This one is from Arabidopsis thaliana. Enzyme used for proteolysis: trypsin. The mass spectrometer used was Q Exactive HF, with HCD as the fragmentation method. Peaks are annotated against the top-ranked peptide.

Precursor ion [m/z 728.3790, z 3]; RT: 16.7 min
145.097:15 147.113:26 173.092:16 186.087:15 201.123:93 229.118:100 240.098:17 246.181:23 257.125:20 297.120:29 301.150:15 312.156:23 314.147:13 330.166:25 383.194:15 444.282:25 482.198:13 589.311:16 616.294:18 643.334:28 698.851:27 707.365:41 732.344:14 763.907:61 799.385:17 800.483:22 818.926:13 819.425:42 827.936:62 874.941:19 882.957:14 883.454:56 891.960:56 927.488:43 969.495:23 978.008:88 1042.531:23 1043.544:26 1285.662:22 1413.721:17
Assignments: y_1 +K 147.113; y_2 +V 246.181; y_11 1285.662; y_11^2 643.334; y_12 +Q 1413.721; y_12^2 707.365; y_13^2 +L 763.907; y_14^2 +Q 827.936; y_15^2 +Q 891.960; y_16^2 +A 927.488; y_17^2 +T 978.008; y_18^2 +E 1042.531; b_2 +VE 229.118; b_3 +T 330.166; y_12-17^2 698.851; y_14-18^2 818.926; y_14-17^2 819.425; y_15-18^2 882.957; y_15-17^2 883.454; y_17-17^2 969.495; b_3-18 312.156; b_4-18 383.194; a_2 201.123; internal TA-28 145.097; internal TA 173.092; internal QQ 257.125; internal TAQ 301.150
Proposed peptides:
#1 VETAQQLQNQQDNRGNIVK 0.99
Formula: C89H151N31O33 | Precursor error: +2.8 ppm | Share of listed intensity explained: 80% | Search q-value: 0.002 | Protein match: 12S seed storage protein CRB (CRB, P15456) | Protein positions: 225-243 | Species: Arabidopsis thaliana | Measured neutral mass: 2182.115 Da | Peptide ends: one end was not made by the enzyme | Order not fixed by the main ion series: N9-I17